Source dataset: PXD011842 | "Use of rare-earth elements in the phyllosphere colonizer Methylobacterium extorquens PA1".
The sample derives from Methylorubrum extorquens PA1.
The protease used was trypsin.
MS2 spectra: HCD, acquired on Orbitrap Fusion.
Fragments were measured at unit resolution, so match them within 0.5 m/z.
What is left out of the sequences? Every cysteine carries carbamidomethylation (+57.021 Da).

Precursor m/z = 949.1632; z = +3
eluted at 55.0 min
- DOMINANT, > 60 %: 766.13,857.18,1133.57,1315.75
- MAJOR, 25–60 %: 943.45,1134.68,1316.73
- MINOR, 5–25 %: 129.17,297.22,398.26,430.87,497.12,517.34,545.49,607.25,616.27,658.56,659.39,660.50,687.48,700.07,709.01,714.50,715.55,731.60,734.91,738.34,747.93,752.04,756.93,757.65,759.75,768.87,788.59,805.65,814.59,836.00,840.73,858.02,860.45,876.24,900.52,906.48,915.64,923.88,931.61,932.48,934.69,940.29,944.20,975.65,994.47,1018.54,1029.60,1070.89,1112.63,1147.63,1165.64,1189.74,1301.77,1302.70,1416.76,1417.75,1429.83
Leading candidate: RGVIAYAEASDPAKTPAETETAAGVLTR, very strong, 99%
Modifications: none; Calculated monoisotopic mass: 2844.4618 Da; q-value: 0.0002; Species: Methylorubrum extorquens; Neutral mass: 2844.468 Da; Residues the ladder does not order: R1-Y6, A7-E8, S10-D11, P12-A13, E18-E20, G24-R28
Matched peaks:
- y13, 1315.75
- b11, 1133.57
- b15^2, 766.13
- y17^2, 857.18
- parent-H2O^3, 943.45
- b11 13C, 1134.68
- a1, 129.17
- y10 or b10, 1018.54
- b13, 1301.77
- y14, 1416.76
- b15-H2O^2, 756.93
- y13^2, 658.56
- b14, 1429.83
- y14^2, 709.01
- y14 13C, 1417.75
- b13 13C, 1302.70
- y11, 1147.63
- b6, 660.50
- b9, 931.61
- b8, 860.45
- b7-NH3 or b21-H2O^3, 714.50
- y6 or b12^2, 616.27
- b8^2, 430.87
- y7, 687.48
- b20^2, 1029.60
- y8, 788.59
- b9 13C, 932.48
- b16^2, 814.59
- y5, 545.49
- b16-H2O^2, 805.65
- y9-NH3, 900.52